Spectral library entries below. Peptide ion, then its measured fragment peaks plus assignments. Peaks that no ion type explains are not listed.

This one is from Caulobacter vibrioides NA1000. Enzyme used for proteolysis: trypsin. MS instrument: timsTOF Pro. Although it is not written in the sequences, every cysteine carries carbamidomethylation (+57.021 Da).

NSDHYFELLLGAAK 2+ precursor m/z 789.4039
289.184; 0.02 "y3" / 346.207; 0.13 "y4" / 426.176; 0.04 "a4" / 454.168; 0.08 "b4" / 459.292; 0.05 "y5" / 551.259; 0.03 "b9-H2O²⁺"
551.746; 0.03 "b9-NH3²⁺" / 616.799; 0.06 "b10²⁺" / 617.230; 0.09 "b5" / 688.866; 0.07 "y12²⁺" / 723.867; 0.03 "y13-NH3²⁺" / 732.379; 0.07 "y13²⁺"
814.503; 0.07 "y8" / 893.346; 0.17 "b7" / 961.574; 0.08 "y9" / 1006.427; 0.04 "b8" / 1119.509; 0.06 "b9" / 1261.696; 0.22 "y11"
1577.799; 1.00 "p"
Chance of being right: 0.99

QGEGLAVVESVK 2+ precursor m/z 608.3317
333.218; 0.32 "y3" / 355.127; 1.00 "b4-NH3" / 442.263; 0.17 "y9-H2O²⁺" / 444.245; 0.33 "y4-H2O" / 462.260; 0.44 "y4" / 468.209; 0.51 "b5-NH3"
539.252; 0.27 "b6-NH3" / 561.327; 0.61 "y5" / 660.391; 0.67 "y6" / 731.425; 0.57 "y7" / 736.404; 0.29 "b8-H2O" / 901.536; 0.89 "y9"
Chance of being right: 0.99

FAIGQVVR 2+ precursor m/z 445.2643
274.186; 0.03 "y2" / 285.154; 0.02 "internal GQV" / 299.170; 0.05 "internal IGQ" / 336.213; 0.03 "y6²⁺" / 356.230; 0.02 "y3-NH3" / 373.256; 0.05 "y3"
398.239; 0.03 "internal IGQV" / 483.300; 0.02 "y4-H2O" / 484.285; 0.03 "y4-NH3" / 501.314; 0.10 "y4" / 541.308; 0.08 "y5-NH3" / 558.333; 1.00 "y5"
654.396; 0.08 "y6-NH3" / 671.418; 0.74 "y6" / 742.454; 0.61 "y7"
Chance of being right: 0.99

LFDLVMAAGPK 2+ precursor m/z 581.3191
233.163; 0.09 "a2" / 263.105; 0.05 "internal FD" / 301.187; 0.32 "y3" / 372.224; 0.13 "y4" / 376.190; 0.38 "b3" / 442.726; 0.05 "y9-NH3²⁺"
443.267; 0.19 "y5" / 489.270; 0.08 "b4" / 574.304; 0.45 "y6" / 588.347; 0.05 "b5" / 673.366; 0.21 "y7" / 786.456; 0.41 "y8"
901.479; 1.00 "y9" / 1048.545; 0.19 "y10"
Chance of being right: 0.99